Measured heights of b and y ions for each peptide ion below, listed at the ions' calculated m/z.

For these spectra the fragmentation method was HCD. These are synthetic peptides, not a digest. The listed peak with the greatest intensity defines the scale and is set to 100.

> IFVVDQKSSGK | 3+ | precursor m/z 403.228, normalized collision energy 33
147.113   100 "y1"
204.134   15 "y2"
261.160   46 "b2"
291.166   12 "y3"
317.680   8 "y6^2+"
375.193   23 "y7^2+"
378.198   48 "y4"
424.727   32 "y8^2+"
474.261   32 "y9^2+"
506.293   25 "y5"
547.796   10 "y10^2+"
574.324   19 "b5"
634.352   28 "y6"
749.379   85 "y7"
848.447   62 "y8"
947.516   6 "y9"

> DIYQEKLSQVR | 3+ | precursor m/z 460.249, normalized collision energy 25
175.119   1 "y1"
229.118   8 "b2"
245.143   1 "y4^2+"
274.187   1 "y2"
365.732   1 "y6^2+"
392.182   1 "b3"
402.246   1 "y3"
430.253   3 "y7^2+"
489.278   5 "y4"
494.283   6 "y8^2+"
575.814   100 "y9^2+"
602.362   4 "y5"
632.356   1 "y10^2+"
649.283   1 "b5"
730.457   2 "y6"
777.378   1 "b6"
859.500   4 "y7"
890.462   1 "b7"

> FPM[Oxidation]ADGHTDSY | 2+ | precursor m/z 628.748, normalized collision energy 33
182.081   42 "y1"
245.128   14 "b2"
269.113   25 "y2"
386.658   10 "b7^2+"
392.164   5 "b3"
433.170   3 "y8^2+"
437.182   5 "b8^2+"
463.201   6 "b4"
485.188   4 "y4"
494.695   21 "b9^2+"
538.211   11 "b10^2+"
555.214   100 "y10^2+"
578.228   2 "b5"
622.247   7 "y5"
679.268   11 "y6"
772.308   5 "b7"
794.295   7 "y7"
865.332   27 "y8"
1012.368   20 "y9"

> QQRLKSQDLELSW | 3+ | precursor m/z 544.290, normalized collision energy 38
205.097   100 "y1"
257.124   3 "b2"
292.129   50 "y2"
327.706   1 "b5^2+"
371.222   3 "b6^2+"
405.213   1 "y3"
413.226   10 "b3"
435.251   5 "b7^2+"
492.765   11 "b8^2+"
526.310   15 "b4"
549.307   4 "b9^2+"
613.828   5 "b10^2+"
654.405   6 "b5"
670.370   1 "b11^2+"
713.886   1 "b12^2+"
741.437   3 "b6"
869.495   3 "b7"
984.522   6 "b8"
1097.606   2 "b9"
1226.649   2 "b10"

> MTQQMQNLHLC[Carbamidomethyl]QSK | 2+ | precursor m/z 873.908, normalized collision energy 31
147.113   9 "y1"
233.095   15 "b2"
234.145   34 "y2"
361.154   18 "b3"
362.203   13 "y3"
489.213   37 "b4"
522.234   97 "y4"
635.318   89 "y5"
772.377   100 "y6"
808.388   17 "y13^2+"
885.461   32 "y7"
999.504   71 "y8"
1112.498   29 "b9"
1127.563   57 "y9"
1225.582   15 "b10"
1258.603   70 "y10"
1386.662   32 "y11"

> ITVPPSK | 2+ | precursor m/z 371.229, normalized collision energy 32
147.113   5 "y1"
214.629   2 "y4^2+"
215.139   9 "b2"
234.145   5 "y2"
314.687   1 "y6^2+"
331.198   25 "y3"
428.250   100 "y4"
527.319   8 "y5"
628.366   6 "y6"

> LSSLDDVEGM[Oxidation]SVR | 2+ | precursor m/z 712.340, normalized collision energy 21
175.119   20 "y1"
201.123   26 "b2"
288.155   11 "b3"
361.219   10 "y3"
401.239   10 "b4"
516.266   26 "b5"
565.276   46 "y5"
612.282   36 "y11^2+"
631.293   8 "b6"
655.798   17 "y12^2+"
694.319   100 "y6"
730.362   11 "b7"
793.387   24 "y7"
908.414   29 "y8"
1023.441   62 "y9"
1136.525   12 "y10"
1223.557   20 "y11"